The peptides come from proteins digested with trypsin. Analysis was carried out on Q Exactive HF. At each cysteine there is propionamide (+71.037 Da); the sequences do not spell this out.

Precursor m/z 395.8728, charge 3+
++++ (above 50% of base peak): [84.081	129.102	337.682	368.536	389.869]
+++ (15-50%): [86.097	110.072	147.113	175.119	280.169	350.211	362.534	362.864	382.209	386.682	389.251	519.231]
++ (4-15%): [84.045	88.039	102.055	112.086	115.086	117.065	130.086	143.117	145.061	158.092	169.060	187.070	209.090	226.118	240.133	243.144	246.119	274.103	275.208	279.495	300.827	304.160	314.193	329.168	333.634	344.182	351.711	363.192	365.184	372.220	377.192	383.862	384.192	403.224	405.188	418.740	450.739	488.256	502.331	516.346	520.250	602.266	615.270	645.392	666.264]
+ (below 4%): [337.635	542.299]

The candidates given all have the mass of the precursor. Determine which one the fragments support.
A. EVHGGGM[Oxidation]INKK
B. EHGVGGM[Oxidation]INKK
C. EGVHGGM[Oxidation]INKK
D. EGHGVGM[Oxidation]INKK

C
Matched ions (b and y): 6 for A, 6 for B, 8 for C and 6 for D.

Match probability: 99%
Labelled peaks: 84.045 imm E-H2O, 84.081 imm K-NH3, 86.097 imm L/I, 102.055 a1+, 110.072 imm H, 129.102 y1-H2O+, 130.086 y1-NH3+, 147.113 y1+, 169.060 b2-H2O+, 187.070 b2+, 275.208 y2+, 300.827 y8+++, 333.634 b7-H2O++, 350.211 y7-CH4SO++, 372.220 y3-NH3+, 382.209 y7++, 389.251 y3+, 389.869 precursor-H2O+++, 405.188 b4-H2O+, 418.740 y8-CH4SO++, 450.739 y8++, 502.331 y4+, 519.231 b6-H2O+, 520.250 b10++, 666.264 b7-H2O+